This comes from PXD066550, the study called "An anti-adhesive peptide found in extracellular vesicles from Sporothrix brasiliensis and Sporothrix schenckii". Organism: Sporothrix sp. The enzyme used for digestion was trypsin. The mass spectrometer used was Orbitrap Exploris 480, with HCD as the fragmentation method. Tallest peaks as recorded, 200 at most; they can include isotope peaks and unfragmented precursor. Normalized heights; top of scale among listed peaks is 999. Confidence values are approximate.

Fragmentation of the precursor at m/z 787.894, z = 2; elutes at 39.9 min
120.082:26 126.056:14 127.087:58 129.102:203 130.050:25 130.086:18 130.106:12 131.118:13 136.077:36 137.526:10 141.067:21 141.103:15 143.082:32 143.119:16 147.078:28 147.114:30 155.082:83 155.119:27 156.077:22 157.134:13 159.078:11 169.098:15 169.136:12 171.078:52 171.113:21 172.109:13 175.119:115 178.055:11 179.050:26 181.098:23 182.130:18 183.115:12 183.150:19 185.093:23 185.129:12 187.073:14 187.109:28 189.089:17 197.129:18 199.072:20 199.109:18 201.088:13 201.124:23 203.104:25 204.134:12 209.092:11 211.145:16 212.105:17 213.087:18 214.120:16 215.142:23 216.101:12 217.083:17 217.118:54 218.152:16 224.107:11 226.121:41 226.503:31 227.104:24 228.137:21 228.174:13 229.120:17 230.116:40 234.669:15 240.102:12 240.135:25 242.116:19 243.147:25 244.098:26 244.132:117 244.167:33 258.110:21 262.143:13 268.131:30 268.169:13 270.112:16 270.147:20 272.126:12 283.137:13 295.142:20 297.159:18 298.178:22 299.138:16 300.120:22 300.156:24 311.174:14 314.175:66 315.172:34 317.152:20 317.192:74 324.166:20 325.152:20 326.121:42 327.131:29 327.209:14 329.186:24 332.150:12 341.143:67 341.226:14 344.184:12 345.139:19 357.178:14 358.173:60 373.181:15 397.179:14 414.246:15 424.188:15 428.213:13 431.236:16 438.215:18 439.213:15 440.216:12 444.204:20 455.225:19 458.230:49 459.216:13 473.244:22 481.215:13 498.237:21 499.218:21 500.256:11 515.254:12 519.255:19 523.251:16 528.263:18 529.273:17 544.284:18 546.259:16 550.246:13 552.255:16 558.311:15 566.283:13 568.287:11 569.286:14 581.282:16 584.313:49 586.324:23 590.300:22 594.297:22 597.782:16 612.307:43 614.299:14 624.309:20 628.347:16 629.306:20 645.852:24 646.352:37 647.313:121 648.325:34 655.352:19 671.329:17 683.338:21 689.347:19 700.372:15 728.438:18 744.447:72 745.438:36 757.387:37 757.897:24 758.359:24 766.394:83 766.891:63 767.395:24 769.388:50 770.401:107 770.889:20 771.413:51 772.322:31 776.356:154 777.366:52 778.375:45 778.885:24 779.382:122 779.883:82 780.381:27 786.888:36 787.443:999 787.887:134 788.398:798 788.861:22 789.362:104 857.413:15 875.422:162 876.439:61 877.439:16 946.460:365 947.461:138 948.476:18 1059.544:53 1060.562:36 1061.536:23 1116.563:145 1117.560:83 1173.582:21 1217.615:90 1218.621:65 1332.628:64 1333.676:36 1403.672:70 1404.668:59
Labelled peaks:
y(1) +R: 175.12
y(3) +AA: 317.19
y(5) +SD: 519.26
y(6) +A: 590.30
y(7) +G: 647.31
y(8) +E: 776.36
y(9) +V: 875.42
y(9)++: 438.22
y(10) +A: 946.46
y(11) +I: 1059.54
y(12) +G: 1116.56
y(13) +T: 1217.62
y(14) +D: 1332.63
y(15) +A: 1403.67
b(1) +[Carbamyl]-K: 172.11
b(2) +A: 243.15
b(3) +D: 358.17
b(4) +T: 459.22
b(7) +GIA: 700.37
y(7)-H2O: 629.31
y(9)-H2O: 857.41
b(2)-NH3: 226.12
b(3)-NH3: 341.14
b(5)-H2O: 498.24
b(5)-NH3: 499.22
b(6)-NH3: 612.31
b(7)-NH3: 683.34
p-NH3++: 779.38
int. TG-H2O: 141.07
int. AA: 143.08
int. GI-CO: 143.12
int. IA-CO: 157.13
int. TG: 159.08
int. GI: 171.11
int. IA: 185.13
int. AD: 187.07
int. DT-CO: 189.09
int. DT-H2O: 199.07
int. VE-CO: 201.12
int. DT: 217.08
int. VE: 229.12
int. EGA: 258.11
int. AVE: 300.16
int. ADTG: 345.14
int. AVEG: 357.18
y(8) iso1: 777.37
y(8) iso2: 778.38
p-NH3++ iso1: 779.88
p-NH3++ iso2: 780.38
y(10) iso1: 947.46
y(12) iso1: 1117.56
y(13) iso1: 1218.62
y(15) iso1: 1404.67
Sequence: [Carbamyl]-KADTGIAVEGASDAAR
Estimated probability: 0.90
Mods: carbamylation on the N-terminus; Elemental formula: C63H107N21O26; Monoisotopic mass: 1573.7696 Da; Matched intensity: 33%; Precursor neutral mass: 1573.773 Da